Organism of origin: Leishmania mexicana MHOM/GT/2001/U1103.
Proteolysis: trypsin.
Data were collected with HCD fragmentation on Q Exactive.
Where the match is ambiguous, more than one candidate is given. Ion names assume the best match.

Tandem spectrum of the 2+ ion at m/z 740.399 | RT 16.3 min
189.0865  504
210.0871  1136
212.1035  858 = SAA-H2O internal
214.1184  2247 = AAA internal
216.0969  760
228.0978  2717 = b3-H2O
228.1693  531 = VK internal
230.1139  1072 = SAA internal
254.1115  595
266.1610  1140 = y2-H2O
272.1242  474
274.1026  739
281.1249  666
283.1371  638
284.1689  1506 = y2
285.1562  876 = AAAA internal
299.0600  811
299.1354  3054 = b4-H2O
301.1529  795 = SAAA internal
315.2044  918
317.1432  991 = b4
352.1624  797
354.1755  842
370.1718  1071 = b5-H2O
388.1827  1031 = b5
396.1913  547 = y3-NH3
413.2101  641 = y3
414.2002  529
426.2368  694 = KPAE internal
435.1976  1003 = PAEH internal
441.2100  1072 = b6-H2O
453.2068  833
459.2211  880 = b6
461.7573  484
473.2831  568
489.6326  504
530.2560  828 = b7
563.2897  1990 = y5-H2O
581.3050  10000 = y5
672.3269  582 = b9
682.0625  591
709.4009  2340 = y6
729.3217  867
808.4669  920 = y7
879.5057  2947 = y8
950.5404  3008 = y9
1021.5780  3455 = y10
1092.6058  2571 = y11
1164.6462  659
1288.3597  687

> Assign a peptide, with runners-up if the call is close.
ASSAAAAAAVKPAEHK
Estimated confidence: 0.99

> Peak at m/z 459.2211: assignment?
The m/z 459.2211 peak is b6, meaning the first 6 residues (ASSAAA), charge 1+.

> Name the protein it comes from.
ATP synthase subunit beta (LMXM_25_1170, E9AXJ6), residues 19 to 34; the same sequence is also encoded elsewhere (other genes: 1).